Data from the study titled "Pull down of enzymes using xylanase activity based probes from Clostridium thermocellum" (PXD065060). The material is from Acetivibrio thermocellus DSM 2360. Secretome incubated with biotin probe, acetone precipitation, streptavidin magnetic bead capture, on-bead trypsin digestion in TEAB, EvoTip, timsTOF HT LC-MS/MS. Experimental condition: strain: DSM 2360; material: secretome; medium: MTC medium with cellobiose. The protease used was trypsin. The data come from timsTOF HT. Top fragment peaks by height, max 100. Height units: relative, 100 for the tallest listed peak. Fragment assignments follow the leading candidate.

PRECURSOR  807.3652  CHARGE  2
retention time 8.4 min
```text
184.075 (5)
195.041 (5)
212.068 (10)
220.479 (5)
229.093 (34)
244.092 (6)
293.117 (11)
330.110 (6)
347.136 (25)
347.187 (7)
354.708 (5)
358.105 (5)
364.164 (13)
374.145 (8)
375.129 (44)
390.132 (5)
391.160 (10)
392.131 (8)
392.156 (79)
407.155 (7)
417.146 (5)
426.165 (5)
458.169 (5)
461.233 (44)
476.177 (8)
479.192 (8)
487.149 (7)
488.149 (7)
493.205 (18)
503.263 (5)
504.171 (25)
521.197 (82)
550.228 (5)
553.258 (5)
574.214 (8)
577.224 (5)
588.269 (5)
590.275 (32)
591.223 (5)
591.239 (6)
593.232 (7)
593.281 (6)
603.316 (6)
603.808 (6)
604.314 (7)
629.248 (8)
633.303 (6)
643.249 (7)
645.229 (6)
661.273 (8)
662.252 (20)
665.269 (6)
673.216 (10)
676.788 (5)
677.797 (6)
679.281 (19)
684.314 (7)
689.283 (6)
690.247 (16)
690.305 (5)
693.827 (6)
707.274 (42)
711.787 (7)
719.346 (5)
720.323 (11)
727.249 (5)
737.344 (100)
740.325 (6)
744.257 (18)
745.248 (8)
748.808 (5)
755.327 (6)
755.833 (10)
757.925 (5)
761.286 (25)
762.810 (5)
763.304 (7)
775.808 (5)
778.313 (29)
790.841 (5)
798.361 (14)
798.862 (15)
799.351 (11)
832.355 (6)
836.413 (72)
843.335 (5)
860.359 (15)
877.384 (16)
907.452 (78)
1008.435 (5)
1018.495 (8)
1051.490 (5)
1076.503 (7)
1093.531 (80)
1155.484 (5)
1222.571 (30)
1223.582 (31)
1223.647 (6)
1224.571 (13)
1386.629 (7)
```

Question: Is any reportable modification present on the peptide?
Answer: No, nothing to report.

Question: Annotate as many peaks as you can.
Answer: {"y3": 347.187, "y4": 461.233, "y5": 590.275, "y6": 737.344, "y7": 836.413, "y8": 907.452, "y9": 1093.531, "y10": 1222.571, "b2": 229.093, "b3": 392.156, "b4": 521.197, "b5": 707.274, "b6": 778.313, "b7": 877.384, "y6-NH3": 720.323, "y9-NH3": 1076.503, "y11-H2O++": 684.314, "b2-NH3": 212.068, "b3-H2O": 374.145, "b3-NH3": 375.129, "b4-NH3": 504.171, "b5-NH3": 690.247, "b6-NH3": 761.286, "b7-NH3": 860.359, "a3": 364.164, "a4": 493.205, "a5": 679.281, "parent-H2O++": 798.361, "EN internal": 244.092, "FEN internal": 391.160, "NYE internal": 407.155, "YEW internal": 479.192, "YEWA internal": 550.228, "NYEW internal": 593.232, "parent-H2O++ isotope": 798.862, "y10 isotope": 1223.582}

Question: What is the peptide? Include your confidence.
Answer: NNYEWAVFENEAK 99%